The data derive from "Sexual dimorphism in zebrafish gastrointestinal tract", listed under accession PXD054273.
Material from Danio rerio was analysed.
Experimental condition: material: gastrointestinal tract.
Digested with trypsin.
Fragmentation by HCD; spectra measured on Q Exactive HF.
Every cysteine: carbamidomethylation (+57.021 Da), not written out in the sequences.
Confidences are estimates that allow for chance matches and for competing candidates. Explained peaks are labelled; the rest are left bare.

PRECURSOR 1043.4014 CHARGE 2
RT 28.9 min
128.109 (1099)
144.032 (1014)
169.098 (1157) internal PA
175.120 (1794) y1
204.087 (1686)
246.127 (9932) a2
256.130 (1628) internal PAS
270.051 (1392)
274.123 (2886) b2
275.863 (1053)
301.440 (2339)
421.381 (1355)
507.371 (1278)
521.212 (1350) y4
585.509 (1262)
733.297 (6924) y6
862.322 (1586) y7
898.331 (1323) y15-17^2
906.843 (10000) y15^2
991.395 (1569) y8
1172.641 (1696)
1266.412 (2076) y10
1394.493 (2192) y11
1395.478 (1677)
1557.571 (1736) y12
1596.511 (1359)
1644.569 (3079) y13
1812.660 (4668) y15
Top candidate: CIPASYQCDEEPDCADR, probability 0.99
Modified residues: only the fixed ones
Chemical formula: C82H124N24O34S3
Cleavages seen: 10 of 16
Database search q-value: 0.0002
Source protein: Basement membrane-specific heparan sulfate proteoglycan core protein isoform X1 (hspg2, A0A8M9PWV8)
Location: 373-389
Protein's organism: Danio rerio